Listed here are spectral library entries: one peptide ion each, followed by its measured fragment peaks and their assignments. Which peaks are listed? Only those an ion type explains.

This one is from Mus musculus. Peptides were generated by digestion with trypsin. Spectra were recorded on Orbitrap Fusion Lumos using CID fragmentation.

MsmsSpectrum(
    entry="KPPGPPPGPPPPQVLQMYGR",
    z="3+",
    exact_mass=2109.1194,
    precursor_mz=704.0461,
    mz=np.array([349.1864, 395.2030, 413.2337, 461.7606, 510.2862, 526.2440, 594.8130, 622.8423, 643.3453, 654.3015, 654.3540, 672.3770, 691.8655, 697.3672, 728.4084, 767.3856, 792.9471, 825.4593, 865.9511, 866.4528, 922.5096, 942.9919, 994.5093, 1091.5649, 1188.6174, 1285.6715]),
    y=np.array([0.12, 0.15, 0.17, 0.30, 0.29, 0.32, 0.21, 0.30, 1.00, 0.62, 0.17, 0.55, 0.66, 0.11, 0.60, 0.49, 0.22, 0.40, 0.12, 0.39, 0.11, 0.26, 0.09, 0.68, 0.54, 0.29]),
    ion=["internal PPGP", "y3", "b9^2", "b10^2", "b11^2", "y4", "y10^2", "b13^2", "y11^2", "y5", "b7-NH3", "b14^2", "y12^2", "internal PQVLQM", "b8", "y6", "b16^2", "b9", "y16^2", "y7", "b10", "y18^2", "y8", "y9", "y10", "y11"]
)
Reliability: 99%

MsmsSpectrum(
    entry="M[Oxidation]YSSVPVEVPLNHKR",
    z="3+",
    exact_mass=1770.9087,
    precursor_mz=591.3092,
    mz=np.array([283.1103, 311.1051, 382.7289, 398.1371, 432.2628, 566.2324, 569.9757, 585.3041, 594.8446, 644.3806, 687.8951, 722.4035, 731.4108, 764.4498, 812.9421, 813.4421]),
    y=np.array([0.18, 0.18, 0.10, 0.05, 0.07, 0.05, 0.50, 0.26, 0.28, 0.06, 0.40, 0.11, 1.00, 0.14, 0.06, 0.07]),
    ion=["a2", "b2", "y6^2", "b3", "y7^2", "b5-H2O", "p-CH4SO^3", "p-H2O^3", "y10^2", "y11^2", "y12^2", "y13-H2O^2", "y13^2", "y6", "y14^2", "y14^2 iso1"]
)
Reliability: 99%

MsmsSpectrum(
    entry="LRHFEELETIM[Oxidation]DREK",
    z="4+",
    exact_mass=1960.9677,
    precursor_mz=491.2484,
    mz=np.array([216.6312, 277.6624, 342.1844, 406.7055, 407.2506, 427.2073, 432.2550, 445.7272, 454.7292, 463.2475, 475.2491, 475.4998, 486.7446, 510.2432, 519.2488, 527.7692, 547.2850, 554.3198, 564.9339, 569.2874, 575.7914, 578.2928, 605.9623, 608.3127, 625.8295, 630.3234, 631.3085, 640.3113, 676.3090, 694.3184, 695.8259, 704.8333, 765.8664, 812.4046]),
    y=np.array([0.13, 0.08, 0.31, 0.35, 0.29, 0.08, 0.07, 0.07, 0.32, 0.22, 1.00, 0.70, 0.06, 0.10, 0.38, 0.28, 0.16, 0.08, 0.06, 0.26, 0.33, 0.34, 0.08, 0.12, 0.07, 0.11, 0.14, 0.64, 0.06, 0.22, 0.07, 0.21, 0.07, 0.13]),
    ion=["y3^2", "b4^2", "b5^2", "b6^2", "b3", "y10^3", "y3", "y7-H2O^2", "y7^2", "b7^2", "p-CH4SO^4", "p-CH4SO^4 iso1", "p-H2O^4", "y8-H2O^2", "y8^2", "b8^2", "y4", "b4", "y13^3", "b9-H2O^2", "y9^2", "b9^2", "b14^3", "y10-CH4SO^2", "b10-H2O^2", "y5-CH4SO", "y10-H2O^2", "y10^2", "y5-H2O", "y5", "y11-H2O^2", "y11^2", "b12^2", "b6"]
)
Reliability: 99%